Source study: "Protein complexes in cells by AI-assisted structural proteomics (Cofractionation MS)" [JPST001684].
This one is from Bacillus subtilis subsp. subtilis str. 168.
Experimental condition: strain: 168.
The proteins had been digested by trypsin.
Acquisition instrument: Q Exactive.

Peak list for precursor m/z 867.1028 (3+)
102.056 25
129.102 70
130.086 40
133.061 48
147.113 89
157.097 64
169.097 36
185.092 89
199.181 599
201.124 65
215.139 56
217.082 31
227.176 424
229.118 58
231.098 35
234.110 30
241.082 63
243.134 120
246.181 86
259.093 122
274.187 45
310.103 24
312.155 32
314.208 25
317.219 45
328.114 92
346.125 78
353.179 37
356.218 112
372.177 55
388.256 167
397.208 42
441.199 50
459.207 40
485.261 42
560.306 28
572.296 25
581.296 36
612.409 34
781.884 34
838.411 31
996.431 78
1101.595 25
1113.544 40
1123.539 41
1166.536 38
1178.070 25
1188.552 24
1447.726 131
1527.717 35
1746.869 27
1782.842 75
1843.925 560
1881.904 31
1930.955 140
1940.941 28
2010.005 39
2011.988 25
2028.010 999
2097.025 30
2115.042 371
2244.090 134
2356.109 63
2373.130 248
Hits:
1. LLEESPSPALDSEIRE(+14.02)QMGDAAVK, probability 0.30
2. LLEESPSPALDSE(+14.02)IREQMGDAAVK, probability 0.30
3. LLEESPSPALDSEIR(+14.02)EQMGDAAVK, probability 0.20
Protein: Biotin carboxylase 1 (accC1, P49787); Residues: 238-261; Taxon: Bacillus subtilis
Fragment ions for the first candidate: {"y1 +K": 147.113, "y2 +V": 246.181, "y3 +A": 317.219, "y4 +A": 388.256, "y6 +GD": 560.306, "y13": 1447.726, "y14^2 +D": 781.884, "y16 +AL": 1746.869, "y17 +P": 1843.925, "y18 +S": 1930.955, "y19 +P": 2028.010, "y20 +S": 2115.042, "y21 +E": 2244.090, "y22 +E": 2373.130, "b2 +LL": 227.176, "b3 +E": 356.218, "b4 +E": 485.261, "b5 +S": 572.296, "b19": 2097.025, "y1-H2O": 129.102, "y1-NH3": 130.086, "y19-H2O": 2010.005, "y21-H2O^2": 1113.544, "y22-NH3": 2356.109, "y22-H2O^2": 1178.070, "a2": 199.181, "int. SP-CO": 157.097, "int. PA": 169.097, "int. SP": 185.092, "int. LD-CO": 201.124, "int. LE-CO": 215.139, "int. ES": 217.082, "int. LD": 229.118, "int. EE-CO": 231.098, "int. EE-H2O": 241.082, "int. LE": 243.134, "int. EE": 259.093, "int. EES-H2O": 328.114, "int. EES": 346.125, "int. LEE": 372.177, "int. PALD": 397.208, "int. LEES": 459.207, "int. PSPALD": 581.296, "E immonium": 102.056}